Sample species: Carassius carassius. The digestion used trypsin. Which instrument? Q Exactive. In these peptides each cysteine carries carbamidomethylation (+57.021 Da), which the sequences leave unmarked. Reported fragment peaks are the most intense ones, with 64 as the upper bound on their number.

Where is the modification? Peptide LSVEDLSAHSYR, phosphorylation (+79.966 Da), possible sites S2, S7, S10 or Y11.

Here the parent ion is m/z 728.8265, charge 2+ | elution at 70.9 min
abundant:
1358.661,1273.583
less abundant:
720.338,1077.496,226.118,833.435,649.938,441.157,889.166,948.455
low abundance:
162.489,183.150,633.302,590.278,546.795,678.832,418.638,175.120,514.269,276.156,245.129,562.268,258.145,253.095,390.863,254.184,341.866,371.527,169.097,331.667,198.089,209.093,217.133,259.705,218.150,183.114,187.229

S2 is the modified position, so the peptide reads LS(+79.97)VEDLSAHSYR. A modification at S2 accounts for y6 at 720.338, y7 at 833.435 and y9 at 1077.496, whereas one at S7 does not. A fit to y6 at 720.338, y7 at 833.435 and y9 at 1077.496 is obtained with S2 and not with S10. S2, not Y11, is consistent with y6 at 720.338, y7 at 833.435 and y9 at 1077.496.

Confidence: 99%
Explained peaks:
y1	175.120
b2-H3PO4	183.114
a2	253.095
y4	562.268
y5	633.302
y6	720.338
y7	833.435
y8	948.455
y9	1077.496